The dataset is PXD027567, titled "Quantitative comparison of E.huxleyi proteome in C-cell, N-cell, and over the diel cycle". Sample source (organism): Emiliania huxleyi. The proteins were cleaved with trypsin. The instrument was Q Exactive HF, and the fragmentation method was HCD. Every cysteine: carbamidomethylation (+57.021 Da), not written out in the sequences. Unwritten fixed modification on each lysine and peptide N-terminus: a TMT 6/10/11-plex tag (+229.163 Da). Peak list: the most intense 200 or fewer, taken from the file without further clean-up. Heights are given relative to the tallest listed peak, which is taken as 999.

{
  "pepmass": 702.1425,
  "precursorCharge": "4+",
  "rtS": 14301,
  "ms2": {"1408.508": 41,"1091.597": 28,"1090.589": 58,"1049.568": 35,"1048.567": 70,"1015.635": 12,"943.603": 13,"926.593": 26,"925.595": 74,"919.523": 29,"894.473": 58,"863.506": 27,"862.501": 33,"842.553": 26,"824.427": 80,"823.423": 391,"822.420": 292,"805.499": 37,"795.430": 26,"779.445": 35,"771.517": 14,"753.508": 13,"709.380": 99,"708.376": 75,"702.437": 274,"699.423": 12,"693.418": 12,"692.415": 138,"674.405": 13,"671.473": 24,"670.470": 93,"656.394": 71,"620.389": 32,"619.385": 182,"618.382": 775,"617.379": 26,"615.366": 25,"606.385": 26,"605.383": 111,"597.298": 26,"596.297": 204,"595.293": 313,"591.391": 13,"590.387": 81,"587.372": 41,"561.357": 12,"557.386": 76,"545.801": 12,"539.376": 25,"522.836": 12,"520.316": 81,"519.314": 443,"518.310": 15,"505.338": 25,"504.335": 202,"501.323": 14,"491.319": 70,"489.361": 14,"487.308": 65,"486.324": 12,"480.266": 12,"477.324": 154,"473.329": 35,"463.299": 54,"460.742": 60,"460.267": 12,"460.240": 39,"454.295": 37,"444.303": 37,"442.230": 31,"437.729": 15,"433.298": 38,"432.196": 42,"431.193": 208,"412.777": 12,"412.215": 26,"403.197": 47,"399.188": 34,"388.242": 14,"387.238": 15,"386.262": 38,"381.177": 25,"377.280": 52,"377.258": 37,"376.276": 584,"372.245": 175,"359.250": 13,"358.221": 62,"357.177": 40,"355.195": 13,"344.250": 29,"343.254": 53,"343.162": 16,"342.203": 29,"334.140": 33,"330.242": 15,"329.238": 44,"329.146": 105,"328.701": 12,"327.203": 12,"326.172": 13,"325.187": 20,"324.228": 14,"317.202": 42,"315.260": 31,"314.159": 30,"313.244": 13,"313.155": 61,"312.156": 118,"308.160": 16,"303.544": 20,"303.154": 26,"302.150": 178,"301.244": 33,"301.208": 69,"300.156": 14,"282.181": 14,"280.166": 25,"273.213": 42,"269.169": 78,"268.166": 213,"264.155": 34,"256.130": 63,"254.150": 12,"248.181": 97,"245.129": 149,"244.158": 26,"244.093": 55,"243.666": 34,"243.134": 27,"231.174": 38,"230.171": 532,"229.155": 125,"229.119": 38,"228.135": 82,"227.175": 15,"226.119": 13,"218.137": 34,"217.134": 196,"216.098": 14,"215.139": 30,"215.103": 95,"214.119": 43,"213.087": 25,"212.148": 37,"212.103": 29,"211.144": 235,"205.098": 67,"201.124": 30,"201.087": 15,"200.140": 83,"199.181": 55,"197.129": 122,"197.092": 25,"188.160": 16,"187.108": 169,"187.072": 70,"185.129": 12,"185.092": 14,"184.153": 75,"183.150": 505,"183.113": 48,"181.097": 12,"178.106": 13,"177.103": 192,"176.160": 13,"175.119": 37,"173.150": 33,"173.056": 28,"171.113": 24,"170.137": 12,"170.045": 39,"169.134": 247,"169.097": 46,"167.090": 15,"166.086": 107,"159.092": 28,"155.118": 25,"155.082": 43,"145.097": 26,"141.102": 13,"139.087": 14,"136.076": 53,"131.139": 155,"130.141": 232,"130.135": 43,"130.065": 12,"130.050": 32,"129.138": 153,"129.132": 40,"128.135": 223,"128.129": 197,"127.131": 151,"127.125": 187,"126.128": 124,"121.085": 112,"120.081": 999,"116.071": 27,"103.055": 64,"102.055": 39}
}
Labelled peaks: y1 +K (376.28), y2 +Q (504.34), y3 +T (605.38), y4 +S (692.42), y5 +S (779.45), y6 +D (894.47), y8 +PV (1090.59), y8^2 (545.80), b1 +A (301.21), b2 +A (372.25), b3 +F (519.31), b4 +V (618.38), b6 +PF (862.50), b7 +G (919.52), b8 +E (1048.57), y1-17 (359.25), y2-18 (486.32), y2-17 (487.31), y2-17^2 (244.16), y3-18 (587.37), y4-18 (674.41), a1 (273.21), a2 (344.25), a3 (491.32), a4 (590.39), internal-GEL (300.16), internal-PFG (302.15), internal-PVD (312.16), internal-NLP (325.19), internal-VNL (327.20), internal-DVN (329.15), internal-FGE (334.14), internal-LLD (342.20), internal-PVDS (399.19), internal-PFGE (431.19), internal-LDVN (442.23), imm E (102.06), imm F (120.08), whole tag (230.17), reporter (126.13), reporter (127.13), reporter (127.13), reporter (128.13), reporter (128.14), reporter (129.13), reporter (129.14), reporter (130.14), reporter (130.14), reporter (131.14), imm F M+1 (121.09), whole tag M+1 (231.17), internal-PFG M+1 (303.15), y1 M+1 (377.28), internal-PFGE M+1 (432.20), y2 M+1 (505.34), b3 M+1 (520.32), a4 M+1 (591.39), y3 M+1 (606.39), b4 M+1 (619.39), b4 M+2 (620.39), y4 M+1 (693.42), b6 M+1 (863.51), b8 M+1 (1049.57), y8 M+1 (1091.60)
Possible sequences:
1) AAFVPFGELLDVNLPVDSSTQK 99%
Molecular formula: C123[13C]8H207N27[15N]2O38 | Error: +1.5 ppm | Order not fixed by the main ion series: P5-F6, L9-L14, P15-V16
Probably co-isolated: LTLLTATFPILSQTK, charge 3, m/z 702.44; its peaks: b2 (444.30), y2 (477.32), b3 (557.39), b4 (670.47), b5 (771.52), y5 (805.50), b6 (842.55), b7 (943.60), y7 (1015.64)